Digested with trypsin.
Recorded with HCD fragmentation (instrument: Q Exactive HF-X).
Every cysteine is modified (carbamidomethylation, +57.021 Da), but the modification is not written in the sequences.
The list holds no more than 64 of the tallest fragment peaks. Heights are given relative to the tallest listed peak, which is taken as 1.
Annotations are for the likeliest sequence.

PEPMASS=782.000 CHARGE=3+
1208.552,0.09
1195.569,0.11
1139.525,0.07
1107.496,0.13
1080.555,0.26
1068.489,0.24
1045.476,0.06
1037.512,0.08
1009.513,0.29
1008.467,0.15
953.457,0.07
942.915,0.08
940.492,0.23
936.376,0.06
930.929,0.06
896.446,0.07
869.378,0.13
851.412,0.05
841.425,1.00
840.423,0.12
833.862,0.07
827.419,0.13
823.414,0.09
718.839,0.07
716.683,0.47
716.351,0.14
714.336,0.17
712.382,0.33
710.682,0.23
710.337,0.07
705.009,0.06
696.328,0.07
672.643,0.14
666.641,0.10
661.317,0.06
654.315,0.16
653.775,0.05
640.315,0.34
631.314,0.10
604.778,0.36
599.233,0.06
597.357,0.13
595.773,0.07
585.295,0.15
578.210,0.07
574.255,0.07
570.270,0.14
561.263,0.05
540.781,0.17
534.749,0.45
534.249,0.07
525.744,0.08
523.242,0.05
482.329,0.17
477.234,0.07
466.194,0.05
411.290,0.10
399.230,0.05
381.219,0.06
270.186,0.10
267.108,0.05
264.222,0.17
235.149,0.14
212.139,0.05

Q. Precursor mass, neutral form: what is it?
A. 2342.978 Da, found by subtracting 1.00728 from the m/z and multiplying the difference by 3.

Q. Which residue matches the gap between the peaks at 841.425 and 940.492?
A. A gap of 99.067 fits valine (V), residue mass 99.068.

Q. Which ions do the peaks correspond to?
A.
m/z 264.222: y2 +IK[Label:2H(4)]
m/z 411.290: y3 +F
m/z 482.329: y4 +A
m/z 597.357: y5 +D
m/z 712.382: y6 +D
m/z 841.425: y7 +E
m/z 940.492: y8 +V
m/z 1107.496: y9 +S[Phospho]
m/z 270.186: b2 +K[Label:2H(4)]H
m/z 399.230: b3 +E
m/z 585.295: b5 +AD
m/z 714.336: b6 +E
m/z 827.419: b7 +L
m/z 823.414: y7-H2O
m/z 1009.513: y9-H3PO4
m/z 1080.555: y10-H3PO4
m/z 540.781: y10-H3PO4^2+
m/z 1195.569: y11-H3PO4
m/z 381.219: b3-H2O
m/z 696.328: b6-H2O
m/z 896.446: b8-H3PO4
m/z 953.457: b9-H3PO4
m/z 477.234: b9-H3PO4^2+
m/z 1068.489: b10-H3PO4
m/z 534.749: b10-H3PO4^2+
m/z 1139.525: b11-H3PO4
m/z 570.270: b11-H3PO4^2+
m/z 267.108: int HE

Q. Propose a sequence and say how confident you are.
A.
1) K[Label:2H(4)]HEADELS[Phospho]GDAS[Phospho]VEDDAFIK[Label:2H(4)] 99%